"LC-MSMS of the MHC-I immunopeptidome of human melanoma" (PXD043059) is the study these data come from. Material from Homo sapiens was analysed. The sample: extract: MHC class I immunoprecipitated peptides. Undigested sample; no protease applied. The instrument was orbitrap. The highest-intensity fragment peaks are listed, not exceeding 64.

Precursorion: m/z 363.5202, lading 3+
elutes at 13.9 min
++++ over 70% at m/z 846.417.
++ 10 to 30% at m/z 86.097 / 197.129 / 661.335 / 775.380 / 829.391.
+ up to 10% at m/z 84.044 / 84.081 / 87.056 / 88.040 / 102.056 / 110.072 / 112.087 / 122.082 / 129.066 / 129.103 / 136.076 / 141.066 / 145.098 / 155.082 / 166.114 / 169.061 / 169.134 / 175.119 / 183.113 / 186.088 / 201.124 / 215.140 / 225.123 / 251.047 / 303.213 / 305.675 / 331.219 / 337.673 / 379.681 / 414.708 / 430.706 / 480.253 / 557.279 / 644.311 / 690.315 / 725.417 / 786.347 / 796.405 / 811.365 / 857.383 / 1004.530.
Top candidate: EIANSNERR (99%)
Modifications: none | Calculated mass: 1087.5370 Da | Error: +1.6 ppm | Matched intensity: 69% | Bonds covered: 6 of 8 | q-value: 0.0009 | Measured neutral mass: 1087.539 Da
What each peak is: 84.044 -> imm E-18 | 86.097 -> imm L/I | 87.056 -> imm N | 102.056 -> a1 | 112.087 -> imm R-17 | 166.114 -> y2(2+) | 175.119 -> y1 | 186.088 -> internal-AN | 215.140 -> a2 | 225.123 -> b2-18 | 331.219 -> y2 | 379.681 -> y6-17(2+) | 414.708 -> y7-18(2+) | 480.253 -> y8(2+) | 557.279 -> y4-17 | 644.311 -> y5-17 | 661.335 -> y5 | 775.380 -> y6 | 829.391 -> y7-17 | 846.417 -> y7